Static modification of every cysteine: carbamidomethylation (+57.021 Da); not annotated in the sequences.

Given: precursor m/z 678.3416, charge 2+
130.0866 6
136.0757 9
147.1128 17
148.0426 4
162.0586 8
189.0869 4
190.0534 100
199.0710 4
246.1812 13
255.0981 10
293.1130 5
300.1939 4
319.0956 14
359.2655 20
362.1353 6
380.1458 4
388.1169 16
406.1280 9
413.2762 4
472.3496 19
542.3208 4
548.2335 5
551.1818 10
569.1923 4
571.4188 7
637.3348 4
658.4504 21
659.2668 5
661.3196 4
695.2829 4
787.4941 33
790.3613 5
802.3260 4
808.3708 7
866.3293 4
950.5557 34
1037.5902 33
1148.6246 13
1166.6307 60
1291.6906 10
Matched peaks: 147.1128 y1 +K, 246.1812 y2 +V, 359.2655 y3 +L, 472.3496 y4 +I, 571.4188 y5 +V, 658.4504 y6 +S, 787.4941 y7 +E, 950.5557 y8 +Y, 1037.5902 y9 +S, 1166.6307 y10 +E, 190.0534 b1 +(+42.01)-M(+15.99), 319.0956 b2 +E, 406.1280 b3 +S, 569.1923 b4 +Y, 130.0866 y1-NH3, 1148.6246 y10-H2O, 255.0981 b2-CH4SO, 388.1169 b3-H2O, 551.1818 b4-H2O, 866.3293 b7-H2O, 162.0586 a1, 293.1130 internal-YE, 300.1939 internal-SVI, 362.1353 internal-ESY-H2O, 380.1458 internal-ESY, 413.2762 internal-SVIL, 136.0757 imm. Y
Candidate peptides:
- (+42.01)-M(+15.99)ESYESVILVK (likely)
- (+42.01)-M(+15.99)ESYESVLLVK (long shot)
Neutral mass: 1354.669 Da

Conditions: Organisms in this study: Spodoptera frugiperda and Trichoplusia ni. Recorded for this sample: strain: High Five; material: cells; extract: tryptic peptides, high pH reversed-phase prefractionated; method: MaxQuant Andromeda peak list, HCD FTMS. Digestion was done with trypsin. Peaks come from MaxQuant's processed lists, in which most multiply charged fragments are given as 1+.